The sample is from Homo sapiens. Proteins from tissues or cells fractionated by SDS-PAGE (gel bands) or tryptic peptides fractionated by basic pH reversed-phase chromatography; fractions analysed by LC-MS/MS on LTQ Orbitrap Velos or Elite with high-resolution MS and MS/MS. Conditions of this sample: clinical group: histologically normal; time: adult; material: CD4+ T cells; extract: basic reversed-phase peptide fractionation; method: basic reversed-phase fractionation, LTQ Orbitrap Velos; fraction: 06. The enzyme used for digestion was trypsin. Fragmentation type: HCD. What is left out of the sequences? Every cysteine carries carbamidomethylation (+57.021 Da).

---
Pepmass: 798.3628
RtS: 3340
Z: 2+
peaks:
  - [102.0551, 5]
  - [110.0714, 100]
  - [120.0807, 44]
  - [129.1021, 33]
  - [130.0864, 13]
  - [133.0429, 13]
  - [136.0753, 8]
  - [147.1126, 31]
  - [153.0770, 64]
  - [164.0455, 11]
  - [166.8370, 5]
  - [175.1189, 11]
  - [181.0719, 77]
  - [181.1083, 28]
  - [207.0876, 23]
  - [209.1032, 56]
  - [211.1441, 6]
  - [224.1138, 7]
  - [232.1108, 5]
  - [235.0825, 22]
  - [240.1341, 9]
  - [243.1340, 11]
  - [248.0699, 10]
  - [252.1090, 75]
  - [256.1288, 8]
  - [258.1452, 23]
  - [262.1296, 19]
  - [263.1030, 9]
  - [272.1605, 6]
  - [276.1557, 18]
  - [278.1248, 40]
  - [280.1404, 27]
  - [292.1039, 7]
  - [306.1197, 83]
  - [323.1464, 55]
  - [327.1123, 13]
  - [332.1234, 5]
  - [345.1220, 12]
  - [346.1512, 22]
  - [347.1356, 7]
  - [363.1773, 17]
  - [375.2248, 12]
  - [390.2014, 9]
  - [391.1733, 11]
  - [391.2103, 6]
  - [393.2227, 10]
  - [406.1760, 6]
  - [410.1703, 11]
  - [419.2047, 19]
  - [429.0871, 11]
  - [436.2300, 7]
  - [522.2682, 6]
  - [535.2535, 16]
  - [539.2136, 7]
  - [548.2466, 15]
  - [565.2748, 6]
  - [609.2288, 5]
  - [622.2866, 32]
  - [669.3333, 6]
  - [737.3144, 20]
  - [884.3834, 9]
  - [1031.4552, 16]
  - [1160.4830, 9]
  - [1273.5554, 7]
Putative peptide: [+43.0058]-HAALEFFDSCVEK
Probability: 0.99
Mass error: +1.5 ppm
Cleavages seen: 12 of 12
Source protein: DENN domain-containing protein 4B (DENND4B, O75064)
Location: 643-655
Precursor neutral mass: 1594.711 Da
Order not shown by the fragments: none
Assigned peaks: imm. H = 110.0714, b1 = 181.0719, b2 = 252.1090, a1 = 153.0770, b3 = 323.1464, imm. F = 120.0807, y1-H2O = 129.1021, y5 = 622.2866, y1 = 147.1126, y2-H2O = 258.1452, y6 = 737.3144, y2 = 276.1557, y4 = 535.2535, y8 = 1031.4552, imm. C(cam) = 133.0429, y1-NH3 = 130.0864, y3 = 375.2248, int(LE) = 243.1340, int(FFD) = 410.1703, int(SC) = 248.0699, int(FD) = 263.1030, y9 = 1160.4830, int(LEF) = 390.2014, y7 = 884.3834, int(SCV) = 347.1356, a2 = 224.1138, b4 = 436.2300, int(EFFD) = 539.2136, b5 = 565.2748, imm. E = 102.0551